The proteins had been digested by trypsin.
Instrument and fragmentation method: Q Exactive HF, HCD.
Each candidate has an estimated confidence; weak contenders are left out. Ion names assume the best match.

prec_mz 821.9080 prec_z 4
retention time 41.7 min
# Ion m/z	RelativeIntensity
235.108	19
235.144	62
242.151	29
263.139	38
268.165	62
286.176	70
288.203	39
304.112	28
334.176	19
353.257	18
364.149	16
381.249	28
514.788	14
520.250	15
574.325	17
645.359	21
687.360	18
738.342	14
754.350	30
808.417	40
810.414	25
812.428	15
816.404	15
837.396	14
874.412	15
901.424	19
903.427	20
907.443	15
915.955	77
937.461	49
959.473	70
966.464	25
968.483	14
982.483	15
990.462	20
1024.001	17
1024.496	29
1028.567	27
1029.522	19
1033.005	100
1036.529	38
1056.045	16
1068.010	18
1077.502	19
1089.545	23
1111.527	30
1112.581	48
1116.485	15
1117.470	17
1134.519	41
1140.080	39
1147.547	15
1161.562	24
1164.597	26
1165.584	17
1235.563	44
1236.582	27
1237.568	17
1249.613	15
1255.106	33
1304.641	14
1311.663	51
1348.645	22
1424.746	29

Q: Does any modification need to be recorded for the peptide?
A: No modification to report.

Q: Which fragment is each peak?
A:
* 235.144 = a2
* 1235.563 = y11
* 1134.519 = y10
* 288.203 = y2
* 263.139 = b2
* 1255.106 = y22(2+)
* 1111.527 = y19(2+)
* 304.112 = internal SSE
* 1348.645 = y12
* 990.462 = y8
* 903.427 = y7
* 1077.502 = y9
* 334.176 = b3
* 687.360 = y5
* 1068.010 = y18(2+)
* 364.149 = internal YAE
* 816.404 = y6
* 1304.641 = y23(2+)

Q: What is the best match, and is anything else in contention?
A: VYAELTVSTVSPEHYFLLTGSSSEFHDLR
Probability: 99%